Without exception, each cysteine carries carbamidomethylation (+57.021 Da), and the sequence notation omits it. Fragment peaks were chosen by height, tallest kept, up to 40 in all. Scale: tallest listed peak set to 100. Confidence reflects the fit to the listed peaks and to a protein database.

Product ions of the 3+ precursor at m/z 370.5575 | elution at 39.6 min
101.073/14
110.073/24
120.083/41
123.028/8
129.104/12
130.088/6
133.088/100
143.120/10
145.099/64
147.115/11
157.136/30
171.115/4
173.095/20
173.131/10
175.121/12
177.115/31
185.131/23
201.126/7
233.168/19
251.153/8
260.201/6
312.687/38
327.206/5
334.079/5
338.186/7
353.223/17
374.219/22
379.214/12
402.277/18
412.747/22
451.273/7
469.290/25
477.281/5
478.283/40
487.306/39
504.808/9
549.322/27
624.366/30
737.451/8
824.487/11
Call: TALSLHLAQR
Match probability: 0.99
PTMs: none
Mass error: +13.8 ppm
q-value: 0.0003
Protein match: tRNA dimethylallyltransferase (miaA, A0A2X0QGZ7)
Order not shown by the fragments: A8-Q9
Peaks accounted for: 101.073 = imm Q, 110.073 = imm H, 145.099 = a2, 157.136 = int(AL-CO), 173.095 = b2, 173.131 = int(LS-CO), 175.121 = y1, 185.131 = int(AL), 201.126 = int(LS), 251.153 = int(LH), 312.687 = y5++, 338.186 = int(SLH), 374.219 = y3, 412.747 = y7++, 451.273 = int(LSLH), 469.290 = y8++, 487.306 = y4, 504.808 = y9++, 624.366 = y5, 737.451 = y6, 824.487 = y7

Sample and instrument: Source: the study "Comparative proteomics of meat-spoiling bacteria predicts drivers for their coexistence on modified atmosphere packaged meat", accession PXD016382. Experimental condition: material: bacterial cells; medium: meat simulation medium; time: exponential growth phase. The peptides result from digestion with trypsin. The peptide ions were fragmented by HCD; the mass spectrometer was Q Exactive HF-X.